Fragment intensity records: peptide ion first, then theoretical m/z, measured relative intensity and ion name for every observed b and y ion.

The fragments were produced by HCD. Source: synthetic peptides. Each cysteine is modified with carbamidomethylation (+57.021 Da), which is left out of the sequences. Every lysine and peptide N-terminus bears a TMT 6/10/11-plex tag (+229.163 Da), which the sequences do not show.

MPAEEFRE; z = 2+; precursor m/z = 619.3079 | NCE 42
148.060; 6 y1
361.211; 100 b1
451.230; 77 y3
458.263; 10 b2
529.301; 36 b3
580.273; 32 y4
658.343; 58 b4
709.315; 10 y5
780.352; 9 y6
787.386; 48 b5
877.405; 81 y7

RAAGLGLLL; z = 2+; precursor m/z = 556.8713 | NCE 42
132.102; 13 y1
245.186; 23 y2
293.187; 6 b4++
349.729; 9 b5++
378.240; 100 b6++
386.271; 8 b1
434.782; 62 b7++
457.308; 1 b2
491.324; 14 b8++
528.346; 2 b3
585.367; 7 b4
656.434; 1 y7
698.451; 7 b5
727.471; 15 y8
755.473; 91 b6
868.557; 37 b7
981.641; 2 b8

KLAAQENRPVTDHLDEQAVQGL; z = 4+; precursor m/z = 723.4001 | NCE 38
132.102; 12 y1
189.123; 6 y2
294.218; 3 b1++
317.182; 6 y3
350.760; 4 b2++
386.278; 7 b3++
421.797; 4 b4++
457.282; 5 b8+++
485.826; 5 b5++
522.656; 1 b10+++
550.347; 11 b6++
556.338; 2 b11+++
587.428; 2 b1
594.681; 100 b12+++
607.369; 2 b7++
640.367; 49 b13+++
678.062; 12 b14+++
685.419; 5 b8++
759.418; 26 b16+++
771.549; 1 b3
783.480; 2 b10++
802.104; 11 b17+++
825.783; 4 b18+++
834.004; 1 b11++
891.517; 21 b12++
960.047; 10 b13++
1016.589; 2 b14++
1074.102; 3 b15++
1099.688; 1 b6
1138.624; 1 b16++